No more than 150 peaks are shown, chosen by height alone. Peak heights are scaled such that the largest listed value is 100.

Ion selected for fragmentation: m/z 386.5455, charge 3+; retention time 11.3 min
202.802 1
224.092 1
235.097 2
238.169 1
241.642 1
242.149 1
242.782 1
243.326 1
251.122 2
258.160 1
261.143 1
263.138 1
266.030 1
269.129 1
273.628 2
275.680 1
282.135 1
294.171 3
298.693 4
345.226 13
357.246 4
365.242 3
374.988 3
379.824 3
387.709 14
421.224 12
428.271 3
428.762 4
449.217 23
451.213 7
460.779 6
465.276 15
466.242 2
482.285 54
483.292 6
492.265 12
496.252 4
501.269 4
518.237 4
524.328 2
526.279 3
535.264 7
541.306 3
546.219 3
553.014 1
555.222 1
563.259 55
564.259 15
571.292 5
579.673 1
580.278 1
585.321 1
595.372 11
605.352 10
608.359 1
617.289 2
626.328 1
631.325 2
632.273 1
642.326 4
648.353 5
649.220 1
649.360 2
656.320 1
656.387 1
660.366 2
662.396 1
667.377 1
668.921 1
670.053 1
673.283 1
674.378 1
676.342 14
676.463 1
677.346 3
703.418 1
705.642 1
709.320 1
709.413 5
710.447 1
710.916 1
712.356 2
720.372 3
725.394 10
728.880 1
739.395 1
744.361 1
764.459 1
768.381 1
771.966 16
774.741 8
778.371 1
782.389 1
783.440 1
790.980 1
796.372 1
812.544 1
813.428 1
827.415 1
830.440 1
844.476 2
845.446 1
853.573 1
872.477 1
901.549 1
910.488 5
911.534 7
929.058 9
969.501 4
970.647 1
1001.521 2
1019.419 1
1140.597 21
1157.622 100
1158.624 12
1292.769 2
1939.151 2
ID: REYNLHRVA
ID confidence: 90%
Alternative assignments: RENYIHRIG (confidence 10%)
The fragments do not clearly separate these candidates.
Molecular formula: C50H80N18O14; Calculated mass: 1156.6101 Da; Mass error: +3.9 ppm; Share of listed intensity explained: 58%; Bonds covered: 7 of 8; From protein: Interstitial collagenase (MMP1, P03956); Protein's organism: Homo sapiens
Annotation, assuming the first: 1157.622 -> parent; 563.259 -> b4; 482.285 -> y4; 449.217 -> b3; 564.259 -> b4 isotope; 676.342 -> b5; 345.226 -> y3; 1158.624 -> parent isotope; 421.224 -> a3; 595.372 -> y5; 535.264 -> a4; 483.292 -> y4 isotope; 648.353 -> a5; 709.413 -> y6; 969.501 -> b7; 501.269 -> y8(2+); 526.279 -> b8-NH3(2+); 677.346 -> b5 isotope; 294.171 -> internal HR; 649.360 -> a5 isotope; 1001.521 -> y8; 282.135 -> b4(2+); 269.129 -> b2-NH3; 258.160 -> a2; 796.372 -> b6-NH3; 872.477 -> y7

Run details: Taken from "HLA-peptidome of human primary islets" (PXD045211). The sample under study is from Homo sapiens. The experiment did not involve protease digestion of the sample. Instrument: timsTOF SCP.